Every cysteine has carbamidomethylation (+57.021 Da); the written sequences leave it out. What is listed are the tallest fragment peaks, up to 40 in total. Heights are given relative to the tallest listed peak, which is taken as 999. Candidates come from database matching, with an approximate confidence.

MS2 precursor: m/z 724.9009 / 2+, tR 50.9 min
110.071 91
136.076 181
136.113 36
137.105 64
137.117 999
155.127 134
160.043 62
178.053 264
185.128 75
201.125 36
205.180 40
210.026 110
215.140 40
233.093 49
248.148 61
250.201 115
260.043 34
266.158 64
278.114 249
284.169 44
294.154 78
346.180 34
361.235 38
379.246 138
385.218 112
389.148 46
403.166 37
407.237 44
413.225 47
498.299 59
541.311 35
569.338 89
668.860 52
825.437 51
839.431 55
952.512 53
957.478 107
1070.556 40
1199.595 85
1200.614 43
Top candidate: LK(+8.01)EICEVALTEK(+8.01)
P(correct): 99%
Modified residues: a heavy SILAC label on K2 and a heavy SILAC label on K12 | Molecular formula: C50[13C]12H109N11[15N]4O21S | Mass error: -3.8 ppm | Matched intensity: 53% | From protein: Inhibitor of Bruton tyrosine kinase (IBTK, Q9P2D0) | Position in protein: 859-870 | Taxon: Homo sapiens | Precursor neutral mass: 1447.787 Da | Order not fixed by the main ion series: L1-K2, C5-V7
Matched peaks:
137.117 → y1-H2O
155.127 → y1
250.201 → b2
266.158 → y2-H2O
284.169 → y2
361.235 → b3-H2O
379.246 → b3
385.218 → y3
389.148 → internal-CEV
403.166 → internal-EIC
498.299 → y4
569.338 → y5
957.478 → y8
1070.556 → y9
1199.595 → y10

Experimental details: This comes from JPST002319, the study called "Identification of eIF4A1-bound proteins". The sample comes from Homo sapiens. Experimental condition: strain: HEK293; material: cells; extract: streptavidin pulldown; silac mix: light naive cells vs heavy SBP-tagged eIF4A1-expressing cells. Cleaved with trypsin. The spectra were recorded on Q Exactive.